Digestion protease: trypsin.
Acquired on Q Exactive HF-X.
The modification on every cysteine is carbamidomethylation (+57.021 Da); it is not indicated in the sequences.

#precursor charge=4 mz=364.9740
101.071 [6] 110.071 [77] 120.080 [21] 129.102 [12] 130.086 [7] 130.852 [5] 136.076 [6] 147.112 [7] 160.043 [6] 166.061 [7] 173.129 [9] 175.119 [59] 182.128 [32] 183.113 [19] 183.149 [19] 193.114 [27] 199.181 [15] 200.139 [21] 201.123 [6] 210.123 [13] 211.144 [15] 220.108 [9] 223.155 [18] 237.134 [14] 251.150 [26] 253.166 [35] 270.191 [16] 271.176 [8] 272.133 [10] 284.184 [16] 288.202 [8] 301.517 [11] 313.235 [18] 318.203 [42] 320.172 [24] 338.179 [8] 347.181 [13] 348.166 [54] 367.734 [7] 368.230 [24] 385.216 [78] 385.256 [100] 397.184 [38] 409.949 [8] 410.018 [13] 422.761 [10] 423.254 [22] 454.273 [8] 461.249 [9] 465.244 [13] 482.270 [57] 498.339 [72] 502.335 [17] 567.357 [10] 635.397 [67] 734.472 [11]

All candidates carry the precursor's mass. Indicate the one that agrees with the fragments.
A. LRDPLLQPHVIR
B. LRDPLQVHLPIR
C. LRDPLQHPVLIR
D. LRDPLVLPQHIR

Choice B, LRDPLQVHLPIR. The number of matched b and y ions is 6 for A, 12 for B, 8 for C and 6 for D.

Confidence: 99%
What each peak is:
- 101.071: Imm-Q
- 110.071: Imm-H
- 175.119: y1
- 183.149: internal-PL-CO
- 193.114: b3++
- 211.144: internal-PL
- 223.155: internal-HL-CO
- 237.134: internal-VH
- 251.150: internal-HL
- 253.166: b2-NH3
- 270.191: b2
- 271.176: y2-NH3
- 272.133: internal-RD
- 288.202: y2
- 318.203: y5++
- 367.734: y6++
- 368.230: y3-NH3
- 385.216: b3
- 385.256: y3
- 423.254: y7-NH3++
- 454.273: a4
- 465.244: b4-NH3
- 482.270: b4
- 498.339: y4
- 635.397: y5
- 734.472: y6